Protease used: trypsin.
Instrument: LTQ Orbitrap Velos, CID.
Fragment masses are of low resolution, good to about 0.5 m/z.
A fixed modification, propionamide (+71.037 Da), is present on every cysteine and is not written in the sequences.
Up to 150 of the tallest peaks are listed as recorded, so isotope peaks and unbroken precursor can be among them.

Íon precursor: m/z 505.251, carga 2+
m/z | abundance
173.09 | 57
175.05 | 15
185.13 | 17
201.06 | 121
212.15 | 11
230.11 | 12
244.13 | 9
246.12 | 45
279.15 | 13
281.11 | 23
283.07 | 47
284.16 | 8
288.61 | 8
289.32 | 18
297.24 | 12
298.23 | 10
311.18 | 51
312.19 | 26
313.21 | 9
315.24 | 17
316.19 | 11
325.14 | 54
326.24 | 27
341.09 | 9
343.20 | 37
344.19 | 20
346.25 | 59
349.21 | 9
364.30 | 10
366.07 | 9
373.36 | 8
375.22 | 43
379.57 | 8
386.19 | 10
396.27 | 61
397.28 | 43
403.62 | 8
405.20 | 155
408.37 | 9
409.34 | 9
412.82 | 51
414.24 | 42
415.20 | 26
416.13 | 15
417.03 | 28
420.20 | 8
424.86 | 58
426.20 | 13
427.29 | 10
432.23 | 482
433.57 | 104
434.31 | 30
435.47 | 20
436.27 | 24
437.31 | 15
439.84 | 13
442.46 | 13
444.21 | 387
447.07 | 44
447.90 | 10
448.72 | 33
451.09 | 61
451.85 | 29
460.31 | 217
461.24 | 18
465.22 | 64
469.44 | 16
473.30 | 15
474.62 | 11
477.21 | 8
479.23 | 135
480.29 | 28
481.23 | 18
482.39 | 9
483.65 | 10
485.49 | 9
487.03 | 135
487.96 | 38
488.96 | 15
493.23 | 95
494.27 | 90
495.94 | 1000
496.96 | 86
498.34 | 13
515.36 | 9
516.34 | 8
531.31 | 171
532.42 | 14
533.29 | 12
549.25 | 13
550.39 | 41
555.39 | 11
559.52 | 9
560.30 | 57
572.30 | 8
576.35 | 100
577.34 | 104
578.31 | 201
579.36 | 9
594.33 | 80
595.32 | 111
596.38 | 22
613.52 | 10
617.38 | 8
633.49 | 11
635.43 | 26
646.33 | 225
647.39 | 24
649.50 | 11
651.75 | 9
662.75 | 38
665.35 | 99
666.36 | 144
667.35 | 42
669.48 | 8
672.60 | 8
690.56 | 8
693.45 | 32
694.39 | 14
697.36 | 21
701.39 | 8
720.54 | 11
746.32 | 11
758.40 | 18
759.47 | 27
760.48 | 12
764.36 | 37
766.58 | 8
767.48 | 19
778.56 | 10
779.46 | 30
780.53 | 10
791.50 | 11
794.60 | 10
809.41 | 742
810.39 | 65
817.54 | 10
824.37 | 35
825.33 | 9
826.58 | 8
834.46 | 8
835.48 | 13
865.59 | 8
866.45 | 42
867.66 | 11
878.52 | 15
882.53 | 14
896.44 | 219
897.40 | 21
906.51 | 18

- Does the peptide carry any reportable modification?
  Modifications to report: none.

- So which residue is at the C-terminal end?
  Arginine (R)

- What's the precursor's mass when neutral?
  That works out to 1008.487 Da: (m/z − 1.00728) × 2.

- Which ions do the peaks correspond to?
  a2 at 173.09, b2 at 201.06, y2 at 246.12, b3-H2O at 346.25, y3 at 375.22, y7 2+ at 405.20, y4-H2O at 414.24, y4 at 432.23, y8 2+ at 448.72, b4 at 479.23, b4 isotope at 480.29, prec-H2O 2+ at 495.94, y5 at 531.31, y5 isotope at 532.42, b5-H2O at 560.30, b5 at 578.31, b5 isotope at 579.36, b6 at 635.43, y6 at 646.33, y6 isotope at 647.39, b7 at 764.36, y7 at 809.41, y7 isotope at 810.39, y8 at 896.44, y8 isotope at 897.40

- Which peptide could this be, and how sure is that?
  ISYDVGEAR (prob. 99%)

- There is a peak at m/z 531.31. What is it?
  mz=531.31; ion=y5; description=the last 5 residues (VGEAR), charge 1+

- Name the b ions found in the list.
  b2, b4, b5, b6 and b7.